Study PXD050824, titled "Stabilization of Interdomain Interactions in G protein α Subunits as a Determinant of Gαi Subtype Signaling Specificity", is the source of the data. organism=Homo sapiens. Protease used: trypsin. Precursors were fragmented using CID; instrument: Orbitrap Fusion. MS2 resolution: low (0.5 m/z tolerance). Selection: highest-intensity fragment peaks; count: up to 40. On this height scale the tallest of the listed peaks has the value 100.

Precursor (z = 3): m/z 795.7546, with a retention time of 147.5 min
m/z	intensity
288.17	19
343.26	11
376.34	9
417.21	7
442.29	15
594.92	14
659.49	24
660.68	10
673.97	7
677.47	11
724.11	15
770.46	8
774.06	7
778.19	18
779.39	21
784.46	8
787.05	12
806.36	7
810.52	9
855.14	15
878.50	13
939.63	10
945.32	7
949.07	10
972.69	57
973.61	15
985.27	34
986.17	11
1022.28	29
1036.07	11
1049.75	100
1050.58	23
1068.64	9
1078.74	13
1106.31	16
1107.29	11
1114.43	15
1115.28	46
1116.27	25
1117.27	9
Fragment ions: y2 (288.17) | y3 (417.21) | y5 (677.47) | y6 (806.36) | y9²⁺ (594.92) | y10²⁺ (659.49) | y11²⁺ (724.11) | y16²⁺ (972.69) | y17²⁺ (1022.28) | b1 (343.26) | b2 (442.29) | b6 (810.52) | b7 (939.63) | b8 (1068.64) | b13²⁺ (855.14) | b15²⁺ (985.27) | b16²⁺ (1049.75) | b17²⁺ (1106.31) | y7-NH3 (945.32) | y12-H2O²⁺ (779.39)
Proposed sequence: (tmt)-LVPAAEEEELLREMEELR, 99%
Chemical formula: C100[13C]4H174N25[15N]O35S; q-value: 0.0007; Organism: Homo sapiens; Precursor neutral mass: 2384.242 Da